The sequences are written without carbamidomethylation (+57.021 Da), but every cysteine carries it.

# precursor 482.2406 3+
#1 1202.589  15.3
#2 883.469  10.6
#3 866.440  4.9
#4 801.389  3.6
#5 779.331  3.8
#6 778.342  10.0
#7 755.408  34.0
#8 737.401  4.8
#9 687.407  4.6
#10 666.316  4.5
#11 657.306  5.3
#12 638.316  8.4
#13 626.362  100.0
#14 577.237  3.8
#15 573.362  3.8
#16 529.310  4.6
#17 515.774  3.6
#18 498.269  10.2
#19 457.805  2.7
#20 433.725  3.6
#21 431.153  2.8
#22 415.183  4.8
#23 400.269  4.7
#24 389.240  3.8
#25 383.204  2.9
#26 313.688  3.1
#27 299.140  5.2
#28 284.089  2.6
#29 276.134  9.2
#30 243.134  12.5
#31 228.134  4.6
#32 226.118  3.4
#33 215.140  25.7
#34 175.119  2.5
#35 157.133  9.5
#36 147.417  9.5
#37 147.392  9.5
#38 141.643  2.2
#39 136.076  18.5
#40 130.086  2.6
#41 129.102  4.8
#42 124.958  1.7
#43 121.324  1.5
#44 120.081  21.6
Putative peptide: LEGDFQEPERPK 0.99
Share of listed intensity explained: 69% | Backbone bonds with an ion: 8 of 11 | Protein match: Titin isoform X1 (LOC113495447, A0A7E5VNR1) | Precursor neutral mass: 1443.700 Da | Residues whose order the peaks leave open: G3-D4, R10-K12
Explained peaks:
120.081  immonium F
129.102  y1-H2O
130.086  y1-NH3
215.140  a2
243.134  b2
276.134  int. FQ
313.688  y5^2+
383.204  int. PER
400.269  y3
415.183  b4
433.725  y7-NH3^2+
515.774  y8^2+
529.310  y4
626.362  y5
657.306  y11-H2O^2+
666.316  y11^2+
737.401  y6-H2O
755.408  y6
866.440  y7-NH3
883.469  y7
1202.589  y10

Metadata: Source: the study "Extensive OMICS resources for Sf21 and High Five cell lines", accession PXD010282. Organisms in this study: Spodoptera frugiperda and Trichoplusia ni. Enzyme used for proteolysis: trypsin. Charge deconvolution was applied to those fragments whose charge was readable.